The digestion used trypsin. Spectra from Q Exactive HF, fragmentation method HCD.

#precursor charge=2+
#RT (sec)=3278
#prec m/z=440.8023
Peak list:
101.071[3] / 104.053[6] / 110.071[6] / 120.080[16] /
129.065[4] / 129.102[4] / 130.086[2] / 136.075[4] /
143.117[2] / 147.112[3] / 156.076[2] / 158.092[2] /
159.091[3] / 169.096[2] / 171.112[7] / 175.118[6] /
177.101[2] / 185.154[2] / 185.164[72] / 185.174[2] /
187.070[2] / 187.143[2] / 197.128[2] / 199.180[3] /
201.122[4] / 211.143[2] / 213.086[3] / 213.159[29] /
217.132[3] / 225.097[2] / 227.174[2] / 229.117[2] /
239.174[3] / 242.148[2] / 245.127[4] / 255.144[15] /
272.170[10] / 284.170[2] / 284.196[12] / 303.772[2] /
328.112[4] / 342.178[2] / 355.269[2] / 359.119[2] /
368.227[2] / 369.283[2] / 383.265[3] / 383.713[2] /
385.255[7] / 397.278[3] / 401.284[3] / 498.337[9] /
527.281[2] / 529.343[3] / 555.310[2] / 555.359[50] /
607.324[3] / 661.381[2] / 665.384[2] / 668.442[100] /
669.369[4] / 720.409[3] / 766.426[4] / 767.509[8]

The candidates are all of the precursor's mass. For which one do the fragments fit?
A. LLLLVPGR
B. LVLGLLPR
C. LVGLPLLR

B

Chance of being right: 99%
Peak identities: 668.442 (y6), 185.164 (a2), 555.359 (y5), 213.159 (b2), 255.144 (y2-NH3), 284.196 (int(LGL)), 272.170 (y2), 498.337 (y4), 767.509 (y7), 171.112 (int(LG)), 385.255 (y3), 175.118 (y1), 383.265 (b4), 397.278 (int(LGLL)), 199.180 (int(LL-CO)), 355.269 (a4), 143.117 (int(LG-CO)), 368.227 (y3-NH3), 211.143 (int(LP)), 158.092 (y1-NH3), 227.174 (int(LL))